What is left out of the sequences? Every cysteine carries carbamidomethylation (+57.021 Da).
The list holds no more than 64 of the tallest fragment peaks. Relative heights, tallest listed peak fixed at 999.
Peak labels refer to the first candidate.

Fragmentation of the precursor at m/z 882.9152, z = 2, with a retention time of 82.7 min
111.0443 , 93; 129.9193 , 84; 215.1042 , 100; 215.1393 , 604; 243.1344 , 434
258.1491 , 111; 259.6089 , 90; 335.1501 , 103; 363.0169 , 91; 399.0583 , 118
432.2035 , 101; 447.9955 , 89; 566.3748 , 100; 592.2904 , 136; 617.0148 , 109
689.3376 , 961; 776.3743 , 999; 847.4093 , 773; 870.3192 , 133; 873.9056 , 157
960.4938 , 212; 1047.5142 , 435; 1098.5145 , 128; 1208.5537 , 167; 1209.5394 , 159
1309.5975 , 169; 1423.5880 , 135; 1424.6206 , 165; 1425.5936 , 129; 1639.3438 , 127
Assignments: 215.1042 internal-VD | 215.1393 a2 | 243.1344 b2 | 335.1501 y2 | 592.2904 y5 | 689.3376 y6 | 776.3743 y7 | 847.4093 y8 | 873.9056 prec-H2O²⁺ | 960.4938 y9
Shortlist:
1. EIVDTCSLASPASVCR - 0.99
Molecular formula: C71H121N21O27S2
Bonds covered: 7 of 15
Source protein: Leukotriene A-4 hydrolase (LTA4H, P09960)
Taxon: Homo sapiens
Precursor neutral mass: 1763.816 Da

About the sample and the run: organism=Homo sapiens. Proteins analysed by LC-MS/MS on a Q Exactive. Conditions of this sample: method: Q Exactive, LC-MS/MS. Precursors were fragmented using HCD.